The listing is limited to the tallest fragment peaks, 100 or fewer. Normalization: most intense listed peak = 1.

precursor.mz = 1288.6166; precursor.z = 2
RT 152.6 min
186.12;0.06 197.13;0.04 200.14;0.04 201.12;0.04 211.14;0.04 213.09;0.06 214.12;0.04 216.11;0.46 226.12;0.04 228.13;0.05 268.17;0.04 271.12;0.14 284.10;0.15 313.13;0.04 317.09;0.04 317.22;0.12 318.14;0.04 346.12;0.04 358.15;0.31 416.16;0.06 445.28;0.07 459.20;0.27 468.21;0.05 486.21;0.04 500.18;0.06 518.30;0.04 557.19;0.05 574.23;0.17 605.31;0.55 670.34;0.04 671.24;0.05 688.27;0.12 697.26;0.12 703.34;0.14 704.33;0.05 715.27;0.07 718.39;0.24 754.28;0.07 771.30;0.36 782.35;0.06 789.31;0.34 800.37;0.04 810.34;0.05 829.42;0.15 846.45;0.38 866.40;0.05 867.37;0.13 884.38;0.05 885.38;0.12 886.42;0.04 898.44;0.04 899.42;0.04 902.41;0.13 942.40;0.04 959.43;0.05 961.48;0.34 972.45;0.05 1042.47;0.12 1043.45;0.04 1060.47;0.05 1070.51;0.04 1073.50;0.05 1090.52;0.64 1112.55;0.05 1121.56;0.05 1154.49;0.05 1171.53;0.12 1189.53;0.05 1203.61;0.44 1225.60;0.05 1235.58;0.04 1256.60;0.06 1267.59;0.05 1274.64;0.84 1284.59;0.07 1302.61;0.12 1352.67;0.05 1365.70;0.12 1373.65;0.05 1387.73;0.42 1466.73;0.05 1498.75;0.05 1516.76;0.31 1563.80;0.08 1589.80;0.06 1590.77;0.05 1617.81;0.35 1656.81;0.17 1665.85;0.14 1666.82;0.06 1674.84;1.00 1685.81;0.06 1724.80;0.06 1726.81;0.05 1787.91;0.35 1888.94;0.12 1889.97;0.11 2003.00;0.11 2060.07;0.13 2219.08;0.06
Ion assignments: 317.22 = y3+, 445.28 = y4+, 605.31 = y5+, 718.39 = y6+, 846.45 = y7+, 961.48 = y8+, 1090.52 = y9+, 1203.61 = y10+, 1274.64 = y11+, 1387.73 = y12+, 1516.76 = y13+, 1617.81 = y14+, 1674.84 = y15+, 1787.91 = y16+, 1888.94 = y17+, 2003.00 = y18+, 2219.08 = y20+, 358.15 = b2+, 459.20 = b3+, 574.23 = b4+, 688.27 = b5+, 789.31 = b6+, 902.41 = b7+, 959.43 = b8+, 1060.47 = b9+, 1189.53 = b10+, 1302.61 = b11+, 1373.65 = b12+, 829.42 = y7-NH3+, 1073.50 = y9-NH3+, 1498.75 = y13-H2O+, 1656.81 = y15-H2O+, 557.19 = b4-NH3+, 671.24 = b5-NH3+, 771.30 = b6-H2O+, 884.38 = b7-H2O+, 885.38 = b7-NH3+, 942.40 = b8-NH3+, 1042.47 = b9-H2O+, 1043.45 = b9-NH3+, 1284.59 = b11-H2O+, 216.11 = a1+, 346.12 = internal-C(+57.02)QG
Rank 1: (+57.02)-WNTDNTLGTEIAIEDQIC(+57.02)QGLK
Probability: 0.75
Competing matches: something unlisted (0.25)
Measured neutral mass: 2575.219 Da

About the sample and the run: The biological material was derived from Mus musculus. The sample: genotype: wild type. Proteolytic enzyme: trypsin. Setup: Q Exactive Plus, HCD.